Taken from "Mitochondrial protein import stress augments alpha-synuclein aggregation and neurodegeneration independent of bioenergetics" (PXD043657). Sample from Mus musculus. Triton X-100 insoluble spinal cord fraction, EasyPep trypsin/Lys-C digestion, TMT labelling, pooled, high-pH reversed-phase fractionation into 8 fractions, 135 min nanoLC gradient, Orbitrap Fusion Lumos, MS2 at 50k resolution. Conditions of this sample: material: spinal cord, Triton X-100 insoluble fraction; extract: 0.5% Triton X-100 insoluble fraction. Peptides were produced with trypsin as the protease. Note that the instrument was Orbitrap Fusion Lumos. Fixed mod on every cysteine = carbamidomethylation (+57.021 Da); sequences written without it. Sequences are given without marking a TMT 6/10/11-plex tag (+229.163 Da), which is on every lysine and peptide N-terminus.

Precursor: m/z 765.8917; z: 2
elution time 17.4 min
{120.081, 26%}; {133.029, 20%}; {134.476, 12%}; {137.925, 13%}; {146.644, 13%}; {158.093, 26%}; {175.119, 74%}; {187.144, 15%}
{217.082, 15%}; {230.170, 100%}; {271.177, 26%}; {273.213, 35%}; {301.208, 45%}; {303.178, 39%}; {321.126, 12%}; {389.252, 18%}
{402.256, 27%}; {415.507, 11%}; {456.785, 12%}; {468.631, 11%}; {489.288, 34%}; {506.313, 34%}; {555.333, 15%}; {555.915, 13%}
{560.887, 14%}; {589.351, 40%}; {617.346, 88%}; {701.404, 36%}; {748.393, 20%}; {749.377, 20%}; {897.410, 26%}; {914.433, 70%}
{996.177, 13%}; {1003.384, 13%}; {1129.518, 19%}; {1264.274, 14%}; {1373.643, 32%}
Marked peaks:
y1 +R: 175.119
y3 +AG: 303.178
y9: 914.433
y11 +SQ: 1129.518
b1 +A: 301.208
b2 +T: 402.256
b3 +S: 489.288
b4 +Q: 617.346
y1-NH3: 158.093
y9-NH3: 897.410
a1: 273.213
a4: 589.351
int SE: 217.082
intact tag: 230.170
Best match: ATSQPPNSSEAGR
Confidence: secure
PTMs: only the fixed ones; Formula: C59[13C]4H104N19[15N]O24; Monoisotopic mass: 1529.7637 Da; Explained intensity: 61%; Protein: Ena/VASP-like protein (Evl, P70429); Residues the ladder does not order: P5-E10, A11-G12